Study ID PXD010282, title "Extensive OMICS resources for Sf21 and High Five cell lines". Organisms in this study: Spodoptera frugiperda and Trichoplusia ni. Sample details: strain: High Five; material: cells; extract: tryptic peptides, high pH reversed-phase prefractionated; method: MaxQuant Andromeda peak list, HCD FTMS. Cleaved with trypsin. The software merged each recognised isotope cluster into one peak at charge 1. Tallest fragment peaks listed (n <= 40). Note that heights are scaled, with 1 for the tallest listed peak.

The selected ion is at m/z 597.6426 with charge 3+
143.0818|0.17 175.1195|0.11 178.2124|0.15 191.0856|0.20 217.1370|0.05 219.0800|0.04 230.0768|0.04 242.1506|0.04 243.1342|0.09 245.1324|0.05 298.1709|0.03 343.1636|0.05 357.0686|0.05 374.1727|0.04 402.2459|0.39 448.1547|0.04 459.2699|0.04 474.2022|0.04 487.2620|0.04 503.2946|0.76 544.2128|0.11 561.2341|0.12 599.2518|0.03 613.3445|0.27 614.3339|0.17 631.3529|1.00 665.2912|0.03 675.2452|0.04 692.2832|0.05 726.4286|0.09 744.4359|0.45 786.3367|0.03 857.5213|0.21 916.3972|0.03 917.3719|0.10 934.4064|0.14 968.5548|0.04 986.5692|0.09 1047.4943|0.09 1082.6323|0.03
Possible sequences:
- SMDNLMLELLQTGAVR [confident]
Calculated mass: 1789.9066 Da | Precursor error: -0.4 ppm | Species: Trichoplusia ni | Neutral mass: 1789.906 Da | Residues whose order the peaks leave open: S1-M2, D3-N4, G13-V15
Matched peaks:
143.0818|0.17 [?] 175.1195|0.11 [y1+] 178.2124|0.15 [?] 191.0856|0.20 [a2+] 217.1370|0.05 [int. LM-CO] 219.0800|0.04 [b2+] 230.0768|0.04 [int. DN] 242.1506|0.04 [int. LQ] 243.1342|0.09 [int. LE] 245.1324|0.05 [int. LM] 298.1709|0.03 [?] 343.1636|0.05 [int. DNL] 357.0686|0.05 [?] 374.1727|0.04 [int. MLE] 402.2459|0.39 [y4+] 448.1547|0.04 [b4+] 459.2699|0.04 [?] 474.2022|0.04 [int. MDNL] 487.2620|0.04 [int. LMLE] 503.2946|0.76 [y5+] 544.2128|0.11 [b5-NH3+] 561.2341|0.12 [b5+] 599.2518|0.03 [?] 613.3445|0.27 [y6-H2O+] 614.3339|0.17 [y6-NH3+] 631.3529|1.00 [y6+] 665.2912|0.03 [?] 675.2452|0.04 [b6-NH3+] 692.2832|0.05 [b6+] 726.4286|0.09 [y7-H2O+] 744.4359|0.45 [y7+] 786.3367|0.03 [?] 857.5213|0.21 [y8+] 916.3972|0.03 [b8-H2O+] 917.3719|0.10 [b8-NH3+] 934.4064|0.14 [b8+] 968.5548|0.04 [y9-H2O+] 986.5692|0.09 [y9+] 1047.4943|0.09 [b9+] 1082.6323|0.03 [y10-NH3+]